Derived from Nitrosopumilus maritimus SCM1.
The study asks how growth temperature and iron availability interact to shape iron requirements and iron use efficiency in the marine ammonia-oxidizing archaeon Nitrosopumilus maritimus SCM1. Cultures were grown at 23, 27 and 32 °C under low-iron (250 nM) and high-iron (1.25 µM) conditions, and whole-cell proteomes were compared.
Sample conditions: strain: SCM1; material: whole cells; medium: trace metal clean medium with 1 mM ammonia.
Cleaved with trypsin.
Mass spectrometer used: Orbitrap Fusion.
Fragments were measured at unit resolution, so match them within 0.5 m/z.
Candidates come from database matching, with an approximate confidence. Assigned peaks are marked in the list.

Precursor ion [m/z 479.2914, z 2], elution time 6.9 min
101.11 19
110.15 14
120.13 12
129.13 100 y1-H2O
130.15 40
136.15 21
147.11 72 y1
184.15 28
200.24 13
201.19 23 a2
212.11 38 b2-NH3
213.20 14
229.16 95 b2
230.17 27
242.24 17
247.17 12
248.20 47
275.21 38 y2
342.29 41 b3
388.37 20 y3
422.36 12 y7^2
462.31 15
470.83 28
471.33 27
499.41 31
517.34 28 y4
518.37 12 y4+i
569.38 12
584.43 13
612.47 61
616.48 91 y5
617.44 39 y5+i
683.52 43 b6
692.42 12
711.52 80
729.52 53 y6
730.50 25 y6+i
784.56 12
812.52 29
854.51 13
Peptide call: NNIVEIKK (near certain)
Modified residues: none; Chemical formula: C42H76N12O13; Precursor mass error: +2.9 ppm; Cleavages seen: 7 of 7; Taxon: Nitrosopumilus maritimus; Measured neutral mass: 956.568 Da